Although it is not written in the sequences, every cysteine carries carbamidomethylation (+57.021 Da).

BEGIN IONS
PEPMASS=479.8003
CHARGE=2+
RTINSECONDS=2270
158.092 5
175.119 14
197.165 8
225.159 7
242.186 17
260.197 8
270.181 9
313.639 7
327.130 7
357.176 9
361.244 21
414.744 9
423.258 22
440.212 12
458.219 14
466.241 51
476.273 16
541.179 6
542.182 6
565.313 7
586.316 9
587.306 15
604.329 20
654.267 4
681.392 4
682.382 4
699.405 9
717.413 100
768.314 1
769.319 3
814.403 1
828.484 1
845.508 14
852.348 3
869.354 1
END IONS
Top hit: LKLQDTLK
Match confidence: almost certain
Calculated mass: 957.5859 Da
Mass error: +0.2 ppm
Bonds covered: 6 of 7
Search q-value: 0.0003
Observed mass: 957.586 Da
Stretches of unproven order: L7-K8
Fragment assignments: 260.197: y2; 361.244: y3; 476.273: y4; 604.329: y5; 717.413: y6; 845.508: y7; 423.258: y7++; 242.186: b2; 699.405: b6; 586.316: y5-H2O; 587.306: y5-NH3; 828.484: y7-NH3; 414.744: y7-NH3++; 225.159: b2-NH3; 681.392: b6-H2O; 682.382: b6-NH3; 357.176: int(LQD)
Likely co-fragmented peptide: GGEHCINTVGSFR (3+), giving 175.119: y1; 466.241: y4; 541.179: b5; 654.267: b6; 869.354: b8

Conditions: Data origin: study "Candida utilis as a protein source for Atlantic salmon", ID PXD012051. The sample was prepared from Salmo salar. Recorded for this sample: material: blood plasma. The proteins underwent trypsin digestion. Instrument used: Q Exactive.